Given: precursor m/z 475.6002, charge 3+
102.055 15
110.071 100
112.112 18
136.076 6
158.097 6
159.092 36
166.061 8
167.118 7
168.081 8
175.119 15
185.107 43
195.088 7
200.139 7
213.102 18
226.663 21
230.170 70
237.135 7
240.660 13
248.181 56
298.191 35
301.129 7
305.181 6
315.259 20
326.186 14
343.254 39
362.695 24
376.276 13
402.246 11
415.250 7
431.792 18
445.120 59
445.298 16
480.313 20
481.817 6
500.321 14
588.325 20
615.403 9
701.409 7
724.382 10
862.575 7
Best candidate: (tmt)-IHEDIWNIR, 99%
Modified residues: a TMT 6/10/11-plex tag on the N-terminus; Monoisotopic mass: 1423.7775 Da; Matched intensity: 49%; Backbone bonds with an ion: 7 of 8; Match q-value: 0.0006; Protein's organism: Homo sapiens; Neutral mass: 1423.779 Da; Termini: one end was not made by the enzyme
Peak annotations: 102.055 immonium E, 110.071 immonium H, 159.092 immonium W, 175.119 y1, 230.170 tag ion, 240.660 b2++, 305.181 b3++, 315.259 a1, 343.254 b1, 362.695 b4++, 402.246 y3, 480.313 b2, 588.325 y4, 701.409 y5, 724.382 b4

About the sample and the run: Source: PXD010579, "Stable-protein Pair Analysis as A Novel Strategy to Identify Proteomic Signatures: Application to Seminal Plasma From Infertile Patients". Sample: Homo sapiens. Experimental condition: material: seminal plasma. The proteins underwent trypsin digestion. Spectra were acquired by HCD fragmentation; the instrument was LTQ Orbitrap Velos.